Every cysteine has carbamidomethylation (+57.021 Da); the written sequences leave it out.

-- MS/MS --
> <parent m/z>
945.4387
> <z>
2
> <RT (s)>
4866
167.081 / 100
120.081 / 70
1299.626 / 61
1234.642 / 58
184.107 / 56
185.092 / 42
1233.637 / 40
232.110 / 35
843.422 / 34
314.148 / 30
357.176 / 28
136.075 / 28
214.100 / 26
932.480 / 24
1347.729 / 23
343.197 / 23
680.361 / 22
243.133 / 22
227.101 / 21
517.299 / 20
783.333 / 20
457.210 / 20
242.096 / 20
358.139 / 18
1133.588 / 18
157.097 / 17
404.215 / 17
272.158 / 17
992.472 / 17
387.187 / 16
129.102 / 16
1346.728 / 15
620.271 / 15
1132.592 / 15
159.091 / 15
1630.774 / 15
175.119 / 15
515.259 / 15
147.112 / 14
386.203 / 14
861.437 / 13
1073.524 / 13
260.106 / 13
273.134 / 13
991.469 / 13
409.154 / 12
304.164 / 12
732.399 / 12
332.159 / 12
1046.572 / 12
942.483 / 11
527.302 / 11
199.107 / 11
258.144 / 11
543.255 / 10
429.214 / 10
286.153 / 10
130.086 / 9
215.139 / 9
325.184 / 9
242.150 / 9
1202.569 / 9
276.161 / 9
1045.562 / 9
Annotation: {"120.081": "imm(F)", "129.102": "y1-H2O", "130.086": "y1-NH3", "136.075": "imm(Y)", "147.112": "y1", "232.110": "a2", "242.096": "b2-H2O", "258.144": "y2-H2O", "260.106": "b2", "314.148": "internal PSF-H2O", "332.159": "internal PSF", "358.139": "internal PEM", "386.203": "y3-H2O", "387.187": "y3-NH3", "404.215": "y3", "429.214": "internal PSFP", "457.210": "internal PEMV", "517.299": "y4", "620.271": "internal PEMVY", "680.361": "y5", "783.333": "internal PEMVYY", "843.422": "y6", "942.483": "y7", "1073.524": "y8", "1202.569": "y9", "1299.626": "y10", "1630.774": "y13"}
Proposed peptides: {"QMPSFPEMVYYIQEK": "99%"}
Modified residues: none
Theoretical neutral mass: 1888.8739 Da
Error: -5.9 ppm
Explained intensity: 42%
Source protein: Proteasome adapter and scaffold protein ECM29 (Ecpas, Q6PDI5)
Protein positions: 548-562
Taxon: Mus musculus
Stretches of unproven order: Q1-M2, P3-F5, Q13-E14
Probably co-isolated: LENWITSLAESQLQTR (2+), giving y1 175.119, b2 243.133, b3 357.176, b4 543.255, y6 732.399, y7 861.437, y8 932.480, y9 1045.562, y10 1132.592, y11 1233.637, y12 1346.728

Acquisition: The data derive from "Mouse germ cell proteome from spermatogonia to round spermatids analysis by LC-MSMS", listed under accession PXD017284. The sample derives from Mus musculus. Sample conditions: material: male germ cells; fraction: fraction 4. Protein cleavage by trypsin. Data were collected with HCD fragmentation on Q Exactive HF.